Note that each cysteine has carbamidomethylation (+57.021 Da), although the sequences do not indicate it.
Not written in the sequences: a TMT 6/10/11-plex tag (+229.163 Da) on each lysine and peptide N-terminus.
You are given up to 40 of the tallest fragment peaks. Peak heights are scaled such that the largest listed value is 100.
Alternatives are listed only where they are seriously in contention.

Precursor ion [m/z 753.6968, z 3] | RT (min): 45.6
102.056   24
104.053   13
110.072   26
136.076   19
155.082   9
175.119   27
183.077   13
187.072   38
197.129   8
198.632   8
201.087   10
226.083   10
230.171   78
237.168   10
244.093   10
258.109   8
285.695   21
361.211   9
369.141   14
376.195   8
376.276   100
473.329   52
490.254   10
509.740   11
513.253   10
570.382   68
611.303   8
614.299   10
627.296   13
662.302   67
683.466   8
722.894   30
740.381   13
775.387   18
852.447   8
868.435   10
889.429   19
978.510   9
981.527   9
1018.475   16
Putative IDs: {"MEGDLNEMEIQLNHSNR": "90%"}
Molecular formula: C89[13C]4H152N27[15N]O33S2
Theoretical neutral mass: 2258.0623 Da
Precursor error: +2.8 ppm
Share of listed intensity explained: 44%
Cleavages seen: 13 of 16
Precursor neutral mass: 2258.069 Da
Annotated peaks:
m/z 102.056: imm. E
m/z 104.053: imm. M
m/z 110.072: imm. H
m/z 175.119: y1
m/z 230.171: intact tag
m/z 361.211: b1
m/z 376.195: y3
m/z 490.254: b2
m/z 513.253: y4
m/z 627.296: y5
m/z 662.302: b4
m/z 740.381: y6
m/z 775.387: b5
m/z 868.435: y7
m/z 889.429: b6
m/z 981.527: y8
m/z 1018.475: b7

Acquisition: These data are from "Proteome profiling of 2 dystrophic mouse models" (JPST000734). The specimen is from Mus musculus. Sample conditions: strain: C57BL/6 background; material: tibialis anterior muscle; health: mixed: healthy and Duchenne muscular dystrophy models; time: 16 weeks of age; multiplexed genotypes: wild type, mdx, mdx52 (3 mice each); fraction: IEF fraction 44. The peptides result from digestion with trypsin. These are HCD spectra acquired on Q Exactive.